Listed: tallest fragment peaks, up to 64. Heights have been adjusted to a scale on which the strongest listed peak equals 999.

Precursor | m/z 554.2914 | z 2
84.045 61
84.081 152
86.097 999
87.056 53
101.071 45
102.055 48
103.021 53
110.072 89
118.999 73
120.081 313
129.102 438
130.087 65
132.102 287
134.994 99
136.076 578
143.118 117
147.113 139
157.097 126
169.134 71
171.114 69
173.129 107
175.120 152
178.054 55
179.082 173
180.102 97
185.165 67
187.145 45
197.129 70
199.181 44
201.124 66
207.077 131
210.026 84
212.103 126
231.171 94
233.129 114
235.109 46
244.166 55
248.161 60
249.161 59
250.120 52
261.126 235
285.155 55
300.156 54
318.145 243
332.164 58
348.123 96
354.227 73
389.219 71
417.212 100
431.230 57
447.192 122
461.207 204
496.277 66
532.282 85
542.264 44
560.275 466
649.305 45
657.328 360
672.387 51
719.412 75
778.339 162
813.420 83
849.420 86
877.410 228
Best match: LM(+15.99)AEVPYGVL (very strong)
Modifications: oxidation on M2
Chemical formula: C51H82N10O15S
Monoisotopic mass: 1106.5682 Da
Error: +0.1 ppm
Backbone bonds with an ion: 7 of 9
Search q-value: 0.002
Precursor neutral mass: 1106.568 Da
Stretches of unproven order: L1-M2, Y7-G8
Ion assignments: 86.097 imm(L/I) | 136.076 imm(Y) | 560.275 b5 | 129.102 GV-CO internal | 657.328 b6 | 132.102 y1 | 318.145 PYG internal | 261.126 b2 | 877.410 b8 | 461.207 b4 | 157.097 GV internal | 447.192 M(+15.99)AEV internal | 233.129 a2 | 417.212 VPYG internal | 348.123 M(+15.99)AE internal | 231.171 y2 | 849.420 a8 | 532.282 a5 | 813.420 b8-CH4SO | 197.129 b2-CH4SO | 496.277 b5-CH4SO | 84.045 imm(E-H2O) | 332.164 b3 | 300.156 AEV internal | 102.055 imm(E) | 542.264 b5-H2O

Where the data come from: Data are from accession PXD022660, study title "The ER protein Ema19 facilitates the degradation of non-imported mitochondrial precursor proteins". Organisms in this study: Chlamydomonas reinhardtii and Saccharomyces cerevisiae. The sample: material: cell lysate; medium: full medium with 2% glucose; extract: GFP-Trap co-immunoprecipitation, on-bead tryptic digest. Protease used: trypsin. Acquired on Q Exactive HF. The peak lists were processed by MaxQuant, which moves fragments of known charge to their 1+ m/z.